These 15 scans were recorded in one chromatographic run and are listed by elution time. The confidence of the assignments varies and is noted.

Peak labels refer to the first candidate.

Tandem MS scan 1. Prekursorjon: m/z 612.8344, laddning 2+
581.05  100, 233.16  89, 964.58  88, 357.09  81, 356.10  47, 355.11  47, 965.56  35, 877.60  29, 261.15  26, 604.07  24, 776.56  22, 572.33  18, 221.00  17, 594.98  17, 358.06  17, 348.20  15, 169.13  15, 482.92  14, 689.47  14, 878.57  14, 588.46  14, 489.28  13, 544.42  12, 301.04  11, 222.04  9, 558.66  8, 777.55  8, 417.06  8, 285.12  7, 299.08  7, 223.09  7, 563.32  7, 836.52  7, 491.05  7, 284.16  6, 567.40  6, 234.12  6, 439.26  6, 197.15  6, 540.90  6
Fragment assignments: 233.16 a_2 | 261.15 b_2 | 348.20 b_3 | 439.26 y_8²⁺ | 482.92 y_9²⁺ | 489.28 y_4 | 588.46 y_5 | 604.07 prec-H2O²⁺ | 689.47 y_6 | 776.56 y_7 | 777.55 y_7 isotope | 877.60 y_8 | 878.57 y_8 isotope | 964.58 y_9 | 965.56 y_9 isotope
Candidate: M[+15.9949]ISTSTVSVRK
Reliability: firm, 99%
Modifications: oxidation on M1
Elemental formula: C50H93N15O18S
Backbone bonds with an ion: 6 of 10

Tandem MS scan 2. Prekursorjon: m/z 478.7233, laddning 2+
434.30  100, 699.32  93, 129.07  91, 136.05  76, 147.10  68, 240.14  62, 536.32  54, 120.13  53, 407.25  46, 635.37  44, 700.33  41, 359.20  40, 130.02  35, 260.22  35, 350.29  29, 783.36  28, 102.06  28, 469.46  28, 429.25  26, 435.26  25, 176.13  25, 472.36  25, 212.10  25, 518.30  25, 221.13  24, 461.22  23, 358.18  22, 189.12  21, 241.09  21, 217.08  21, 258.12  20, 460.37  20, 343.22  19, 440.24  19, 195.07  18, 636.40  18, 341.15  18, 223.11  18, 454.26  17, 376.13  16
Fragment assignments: 102.06 a_1 | 129.07 y_1-H2O | 136.05 immonium Y | 147.10 y_1 | 240.14 b_2-H2O | 258.12 b_2 | 260.22 y_2 | 350.29 y_5²⁺ | 407.25 y_3 | 518.30 y_4-H2O | 536.32 y_4 | 699.32 y_5 | 700.33 y_5 isotope
Candidate: EQYEM[+15.9949]IK
Reliability: firm, 99%
Modifications: oxidation on M5
Elemental formula: C41H65N9O15S
Backbone bonds with an ion: 5 of 6

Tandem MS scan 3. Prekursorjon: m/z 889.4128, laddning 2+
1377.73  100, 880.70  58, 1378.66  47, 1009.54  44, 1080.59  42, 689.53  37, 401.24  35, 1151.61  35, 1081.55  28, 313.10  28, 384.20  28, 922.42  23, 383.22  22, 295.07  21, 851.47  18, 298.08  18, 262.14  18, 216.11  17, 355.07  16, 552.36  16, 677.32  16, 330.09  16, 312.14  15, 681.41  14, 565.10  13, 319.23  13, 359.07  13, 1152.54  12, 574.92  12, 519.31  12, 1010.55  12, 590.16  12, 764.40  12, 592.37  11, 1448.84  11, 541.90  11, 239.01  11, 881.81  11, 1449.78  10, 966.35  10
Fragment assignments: 216.11 b_2 | 262.14 y_2 | 312.14 b_3-H2O | 313.10 b_3-NH3 | 319.23 y_3 | 330.09 b_3 | 383.22 b_4-H2O | 384.20 b_4-NH3 | 401.24 b_4 | 519.31 y_5 | 677.32 y_7 | 681.41 b_7-NH3 | 689.53 y_15²⁺ | 764.40 y_8 | 851.47 y_9 | 880.70 prec-H2O²⁺ | 922.42 y_10 | 1009.54 y_11 | 1010.55 y_11 isotope | 1080.59 y_12 | 1081.55 y_12 isotope | 1151.61 y_13 | 1152.54 y_13 isotope | 1377.73 y_15 | 1378.66 y_15 isotope | 1448.84 y_16 | 1449.78 y_16 isotope
Candidate: QSNAPEAASASSGTSLGDK
Reliability: firm, 99%
Modifications: none
Elemental formula: C70H116N22O32
Backbone bonds with an ion: 13 of 18

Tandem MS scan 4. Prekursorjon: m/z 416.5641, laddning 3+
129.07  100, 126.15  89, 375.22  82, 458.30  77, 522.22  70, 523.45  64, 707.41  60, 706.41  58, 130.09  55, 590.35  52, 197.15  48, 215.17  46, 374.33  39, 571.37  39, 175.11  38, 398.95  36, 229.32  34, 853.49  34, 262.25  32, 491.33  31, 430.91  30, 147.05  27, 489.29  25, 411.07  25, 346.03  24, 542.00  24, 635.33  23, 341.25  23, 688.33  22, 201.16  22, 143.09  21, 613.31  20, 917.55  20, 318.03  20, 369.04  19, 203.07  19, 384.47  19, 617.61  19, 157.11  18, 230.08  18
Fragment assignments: 175.11 y_1 | 203.07 b_2 | 262.25 y_2 | 318.03 y_5²⁺ | 375.22 y_3 | 430.91 y_7²⁺ | 522.22 y_4 | 613.31 b_6 | 635.33 y_5 | 917.55 y_8
Candidate: TTKGPQIM[+15.9949]LSR
Reliability: firm, 99%
Modifications: oxidation on M8
Elemental formula: C52H94N16O17S
Backbone bonds with an ion: 8 of 10

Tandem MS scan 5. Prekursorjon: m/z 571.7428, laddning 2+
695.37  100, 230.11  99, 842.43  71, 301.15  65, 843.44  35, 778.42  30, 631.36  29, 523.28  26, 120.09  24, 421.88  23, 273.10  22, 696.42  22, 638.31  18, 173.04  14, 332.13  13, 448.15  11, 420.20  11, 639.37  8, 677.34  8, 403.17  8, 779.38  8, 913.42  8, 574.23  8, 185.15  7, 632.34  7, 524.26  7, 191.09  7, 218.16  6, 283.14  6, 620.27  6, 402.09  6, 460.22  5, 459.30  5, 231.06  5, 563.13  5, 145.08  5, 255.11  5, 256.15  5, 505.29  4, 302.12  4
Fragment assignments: 120.09 immonium F | 145.08 a_2 | 173.04 b_2 | 218.16 y_2 | 230.11 b_3 | 273.10 a_4 | 283.14 b_4-H2O | 301.15 b_4 | 420.20 a_5 | 421.88 y_8²⁺ | 448.15 b_5 | 523.28 y_5 | 524.26 y_5 isotope | 638.31 y_6 | 639.37 y_6 isotope | 677.34 b_8 or y_7-H2O | 695.37 y_7 | 696.42 y_7 isotope | 778.42 b_9 | 779.38 b_9 isotope | 842.43 y_8 | 843.44 y_8 isotope | 913.42 y_9
Candidate: DGGAFGDGTM[+15.9949]AK
Reliability: fair, 80%
Lower-ranked matches: DGGAFGDGTMSK [speculative, 20%]
The evidence is split between these peptides.

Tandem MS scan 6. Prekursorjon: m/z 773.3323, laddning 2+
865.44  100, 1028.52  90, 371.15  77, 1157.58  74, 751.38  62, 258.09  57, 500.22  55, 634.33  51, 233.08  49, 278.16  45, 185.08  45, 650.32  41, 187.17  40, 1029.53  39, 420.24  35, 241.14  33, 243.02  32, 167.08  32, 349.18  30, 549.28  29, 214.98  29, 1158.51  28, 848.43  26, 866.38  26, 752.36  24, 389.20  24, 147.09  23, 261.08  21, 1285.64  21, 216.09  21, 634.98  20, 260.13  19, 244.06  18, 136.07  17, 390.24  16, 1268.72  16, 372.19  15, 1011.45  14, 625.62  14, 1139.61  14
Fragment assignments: 136.07 immonium Y | 147.09 y_1 | 233.08 a_2 | 243.02 b_2-H2O | 260.13 y_2-H2O | 261.08 b_2 | 278.16 y_2 | 349.18 y_3 | 371.15 b_3-H2O | 389.20 b_3 | 420.24 y_4 | 500.22 b_4-H2O | 549.28 y_5 | 650.32 y_6 | 751.38 y_7 | 752.36 y_7 isotope | 848.43 y_8-NH3 | 865.44 y_8 | 866.38 y_8 isotope | 1011.45 y_9-NH3 | 1028.52 y_9 | 1029.53 y_9 isotope | 1139.61 y_10-H2O | 1157.58 y_10 | 1158.51 y_10 isotope | 1285.64 y_11
Candidate: EMQEYNTTEAAMK
Reliability: firm, 99%
Modifications: none
Elemental formula: C63H100N16O25S2
Backbone bonds with an ion: 11 of 12

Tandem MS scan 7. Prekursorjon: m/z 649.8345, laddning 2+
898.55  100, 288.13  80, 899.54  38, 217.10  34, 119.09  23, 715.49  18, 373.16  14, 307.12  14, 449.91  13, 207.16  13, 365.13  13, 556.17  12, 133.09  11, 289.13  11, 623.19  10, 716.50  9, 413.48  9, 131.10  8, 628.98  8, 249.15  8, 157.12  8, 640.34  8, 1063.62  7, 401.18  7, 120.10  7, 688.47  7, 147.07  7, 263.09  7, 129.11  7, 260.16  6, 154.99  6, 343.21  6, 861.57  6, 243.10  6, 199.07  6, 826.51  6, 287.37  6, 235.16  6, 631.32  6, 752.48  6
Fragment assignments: 129.11 y_1-H2O | 147.07 y_1 | 199.07 b_2-H2O | 217.10 b_2 | 260.16 a_3 | 288.13 b_3 | 373.16 a_4 | 401.18 b_4 | 449.91 y_7²⁺ | 688.47 y_5 | 898.55 y_7 | 899.54 y_7 isotope
Candidate: TDAIPLYTNYK
Reliability: firm, 99%
Modifications: none
Elemental formula: C60H91N13O19
Backbone bonds with an ion: 5 of 10

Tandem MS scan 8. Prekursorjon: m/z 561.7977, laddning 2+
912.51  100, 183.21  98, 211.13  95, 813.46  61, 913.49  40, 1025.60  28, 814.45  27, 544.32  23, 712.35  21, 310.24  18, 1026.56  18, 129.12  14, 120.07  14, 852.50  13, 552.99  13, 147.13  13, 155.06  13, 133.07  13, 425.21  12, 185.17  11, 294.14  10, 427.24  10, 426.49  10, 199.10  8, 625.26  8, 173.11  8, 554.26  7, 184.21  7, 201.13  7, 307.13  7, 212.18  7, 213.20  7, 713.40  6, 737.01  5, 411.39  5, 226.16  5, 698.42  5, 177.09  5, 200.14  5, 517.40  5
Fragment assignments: 120.07 immonium F | 129.12 y_1-H2O | 147.13 y_1 | 183.21 a_2 | 211.13 b_2 | 294.14 y_2 | 310.24 b_3 | 411.39 b_4 | 425.21 y_3 | 552.99 prec-H2O²⁺ | 554.26 y_4 | 625.26 y_5 | 698.42 b_7 | 712.35 y_6 | 713.40 y_6 isotope | 813.46 y_7 | 814.45 y_7 isotope | 912.51 y_8 | 913.49 y_8 isotope | 1025.60 y_9 | 1026.56 y_9 isotope
Candidate: PLVTSAEMFK
Reliability: firm, 99%
Modifications: none
Elemental formula: C51H83N11O15S
Backbone bonds with an ion: 9 of 9

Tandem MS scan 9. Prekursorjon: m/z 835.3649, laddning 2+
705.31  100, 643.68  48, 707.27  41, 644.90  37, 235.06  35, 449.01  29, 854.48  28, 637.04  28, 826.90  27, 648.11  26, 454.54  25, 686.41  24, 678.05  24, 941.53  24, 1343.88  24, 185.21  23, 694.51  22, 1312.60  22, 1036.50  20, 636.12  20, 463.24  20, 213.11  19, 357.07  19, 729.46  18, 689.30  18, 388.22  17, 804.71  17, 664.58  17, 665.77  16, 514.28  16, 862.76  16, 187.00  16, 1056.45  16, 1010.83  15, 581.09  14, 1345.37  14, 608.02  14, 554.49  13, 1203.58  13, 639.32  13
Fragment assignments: 235.06 a_2 | 463.24 y_5 | 689.30 y_7-H2O | 707.27 y_7 | 729.46 b_6 | 854.48 y_8 | 941.53 y_9 | 1056.45 y_10 | 1203.58 y_11
Candidate: YVGFM[+15.9949]DSFPM[+15.9949]TASGK
Reliability: good, 90%
Modifications: oxidation on M5 and oxidation on M10
Elemental formula: C74H108N16O24S2
Backbone bonds with an ion: 6 of 14

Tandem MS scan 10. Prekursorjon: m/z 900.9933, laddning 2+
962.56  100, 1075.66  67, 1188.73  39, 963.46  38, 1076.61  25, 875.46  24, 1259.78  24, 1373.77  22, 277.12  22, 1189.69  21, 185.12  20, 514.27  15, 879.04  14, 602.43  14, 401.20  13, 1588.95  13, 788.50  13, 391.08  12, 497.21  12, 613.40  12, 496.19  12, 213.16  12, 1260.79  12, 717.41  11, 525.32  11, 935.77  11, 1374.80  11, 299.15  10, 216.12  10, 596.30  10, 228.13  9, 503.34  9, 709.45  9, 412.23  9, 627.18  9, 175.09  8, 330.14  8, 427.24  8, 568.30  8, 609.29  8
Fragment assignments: 175.09 y_1 | 185.12 a_2 | 213.16 b_2 | 503.34 y_4 | 514.27 a_5 | 525.32 b_5-NH3 | 596.30 b_6-NH3 | 602.43 y_5 | 613.40 b_6 | 709.45 b_7-NH3 | 717.41 y_6 | 788.50 y_7 | 875.46 y_8 | 962.56 y_9 | 963.46 y_9 isotope | 1075.66 y_10 | 1076.61 y_10 isotope | 1188.73 y_11 | 1189.69 y_11 isotope | 1259.78 y_12 | 1260.79 y_12 isotope | 1373.77 y_13 | 1374.80 y_13 isotope | 1588.95 y_15
Candidate: IVSQNALISSADVTNIR
Reliability: firm, 99%
Modifications: none
Elemental formula: C76H133N23O27
Backbone bonds with an ion: 12 of 16

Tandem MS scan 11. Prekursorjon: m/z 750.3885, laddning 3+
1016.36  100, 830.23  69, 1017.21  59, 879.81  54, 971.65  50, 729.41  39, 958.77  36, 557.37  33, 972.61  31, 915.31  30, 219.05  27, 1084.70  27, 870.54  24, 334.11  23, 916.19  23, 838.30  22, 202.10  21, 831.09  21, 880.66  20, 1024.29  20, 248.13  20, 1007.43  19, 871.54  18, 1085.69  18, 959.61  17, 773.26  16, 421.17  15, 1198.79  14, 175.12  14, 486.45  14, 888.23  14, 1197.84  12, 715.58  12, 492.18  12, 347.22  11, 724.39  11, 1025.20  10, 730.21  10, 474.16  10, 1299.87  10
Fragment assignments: 219.05 b_2 | 248.13 y_2 | 334.11 b_3 | 347.22 y_3 | 421.17 b_4 | 474.16 b_5-H2O | 486.45 y_9²⁺ | 492.18 b_5 | 557.37 y_5 | 715.58 y_13²⁺ | 773.26 y_14²⁺ | 830.23 y_15²⁺ | 870.54 y_8 | 879.81 y_16²⁺ | 915.31 y_17²⁺ | 958.77 y_18²⁺ | 971.65 y_9 | 972.61 y_9 isotope | 1016.36 y_19²⁺ | 1084.70 y_10 | 1085.69 y_10 isotope | 1197.84 y_11
Candidate: AM[+15.9949]DSAVNDMTLITGQKPIVTK
Reliability: firm, 99%
Modifications: oxidation on M2
Elemental formula: C95H165N25O33S2
Backbone bonds with an ion: 14 of 20

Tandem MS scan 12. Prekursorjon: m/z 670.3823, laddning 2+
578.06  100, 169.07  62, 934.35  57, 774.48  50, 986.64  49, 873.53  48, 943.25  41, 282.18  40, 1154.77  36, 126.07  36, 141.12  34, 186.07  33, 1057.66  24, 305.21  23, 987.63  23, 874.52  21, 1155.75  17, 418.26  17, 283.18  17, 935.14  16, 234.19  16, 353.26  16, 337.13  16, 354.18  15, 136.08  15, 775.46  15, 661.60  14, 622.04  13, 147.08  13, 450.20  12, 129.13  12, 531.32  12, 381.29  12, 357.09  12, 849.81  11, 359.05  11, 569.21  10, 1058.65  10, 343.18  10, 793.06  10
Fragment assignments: 129.13 y_1-H2O | 147.08 y_1 | 169.07 b_2-NH3 | 186.07 b_2 | 234.19 y_2 | 283.18 b_3 | 305.21 y_3 | 337.13 b_4-NH3 | 354.18 b_4 | 418.26 y_4 | 450.20 b_5-NH3 | 531.32 y_5 | 578.06 y_11²⁺ | 661.60 prec-H2O²⁺ | 774.48 y_7 | 775.46 y_7 isotope | 873.53 y_8 | 874.52 y_8 isotope | 986.64 y_9 | 987.63 y_9 isotope | 1057.66 y_10 | 1058.65 y_10 isotope | 1154.77 y_11 | 1155.75 y_11 isotope
Candidate: ANPALVNELLASK
Reliability: firm, 99%
Modifications: none
Elemental formula: C59H102N16O19
Backbone bonds with an ion: 10 of 12

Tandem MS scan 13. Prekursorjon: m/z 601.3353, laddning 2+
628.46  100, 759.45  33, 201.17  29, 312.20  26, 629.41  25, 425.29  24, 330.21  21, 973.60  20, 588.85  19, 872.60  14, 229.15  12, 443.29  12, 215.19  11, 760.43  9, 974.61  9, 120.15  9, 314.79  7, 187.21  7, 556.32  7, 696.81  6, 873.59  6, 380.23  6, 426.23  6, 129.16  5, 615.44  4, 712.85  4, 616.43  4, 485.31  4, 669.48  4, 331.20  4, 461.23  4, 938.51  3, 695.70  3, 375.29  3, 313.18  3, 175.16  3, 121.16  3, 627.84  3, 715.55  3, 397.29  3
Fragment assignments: 175.16 y_1 | 201.17 a_2 | 229.15 b_2 | 312.20 b_3-H2O | 314.79 y_6²⁺ | 330.21 b_3 | 375.29 y_3 | 380.23 y_7²⁺ | 425.29 b_4-H2O | 443.29 b_4 | 556.32 b_5-H2O | 628.46 y_6 | 629.41 y_6 isotope | 759.45 y_7 | 760.43 y_7 isotope | 872.60 y_8 | 873.59 y_8 isotope | 973.60 y_9 | 974.61 y_9 isotope
Candidate: DITLMPGVSIR
Reliability: firm, 99%
Modifications: none
Elemental formula: C52H92N14O16S
Backbone bonds with an ion: 6 of 10

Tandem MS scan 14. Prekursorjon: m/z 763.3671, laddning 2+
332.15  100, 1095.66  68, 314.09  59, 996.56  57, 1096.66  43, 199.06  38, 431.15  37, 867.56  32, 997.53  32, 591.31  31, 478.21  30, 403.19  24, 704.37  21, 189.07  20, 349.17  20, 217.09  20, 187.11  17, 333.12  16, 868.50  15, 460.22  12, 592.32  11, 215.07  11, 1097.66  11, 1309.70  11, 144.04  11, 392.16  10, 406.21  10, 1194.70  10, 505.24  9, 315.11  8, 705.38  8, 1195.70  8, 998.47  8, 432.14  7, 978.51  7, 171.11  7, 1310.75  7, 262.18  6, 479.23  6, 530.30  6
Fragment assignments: 189.07 a_2 | 199.06 b_2-H2O | 217.09 b_2 | 262.18 y_2 | 314.09 b_3-H2O | 332.15 b_3 | 349.17 y_3 | 403.19 a_4 | 431.15 b_4 | 432.14 b_4 isotope | 460.22 y_4-H2O | 478.21 y_4 | 479.23 y_4 isotope | 530.30 b_5 | 591.31 y_5 | 592.32 y_5 isotope | 704.37 y_6 | 705.38 y_6 isotope | 867.56 y_7 | 868.50 y_7 isotope | 978.51 y_8-H2O | 996.56 y_8 | 997.53 y_8 isotope | 1095.66 y_9 | 1096.66 y_9 isotope | 1194.70 y_10 | 1195.70 y_10 isotope | 1309.70 y_11 | 1310.75 y_11 isotope
Candidate: DTDVVEYIIESDK
Reliability: firm, 99%
Modifications: none
Elemental formula: C66H104N14O27
Backbone bonds with an ion: 10 of 12

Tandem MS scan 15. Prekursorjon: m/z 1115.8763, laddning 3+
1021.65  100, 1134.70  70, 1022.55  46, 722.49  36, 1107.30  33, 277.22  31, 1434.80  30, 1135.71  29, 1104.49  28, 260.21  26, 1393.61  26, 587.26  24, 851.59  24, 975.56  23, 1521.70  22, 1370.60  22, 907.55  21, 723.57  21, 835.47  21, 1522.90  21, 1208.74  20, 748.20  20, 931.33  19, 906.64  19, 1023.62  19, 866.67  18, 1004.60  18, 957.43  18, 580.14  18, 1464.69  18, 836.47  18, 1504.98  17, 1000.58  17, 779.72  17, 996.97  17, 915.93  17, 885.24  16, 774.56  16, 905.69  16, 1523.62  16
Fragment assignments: 260.21 y_2 | 277.22 b_2 | 722.49 y_6 | 723.57 y_6 isotope | 835.47 y_7 | 906.64 y_8 | 975.56 b_9-H2O | 1004.60 y_9-NH3 | 1021.65 y_9 | 1022.55 y_9 isotope | 1134.70 y_10 | 1135.71 y_10 isotope | 1208.74 b_11 | 1370.60 b_26²⁺ | 1393.61 b_13 | 1434.80 y_13 | 1464.69 b_14 | 1521.70 y_14 | 1522.90 y_14 isotope
Candidate: YLLNSSTTINTANADMNSDNAIDAIDYALLK
Reliability: good, 90%
Modifications: none
Elemental formula: C143H229N37O53S
Backbone bonds with an ion: 13 of 30

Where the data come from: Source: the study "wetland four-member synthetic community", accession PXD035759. A four-species synthetic wetland community (cellulolytic fermenter, sulfate reducer, hydrogenotrophic and acetoclastic methanogens) was grown on cellulose for 7 days, with or without daily sulfate addition, to study cross-feeding and the response to sulfate intrusion. Sample details: organism: Ruminiclostridium cellulolyticum + Desulfovibrio vulgaris + Methanospirillum hungatei + Methanosaeta concilii; strain: H10 + Hildenborough + JF-1 + GP6; material: cells (quad-culture cell pellet); medium: modified VM medium with 10 g/L cellulose. Digestion of the proteins employed trypsin. These are HCD spectra acquired on LTQ Orbitrap Elite. Fragment m/z values are accurate only to about 0.5.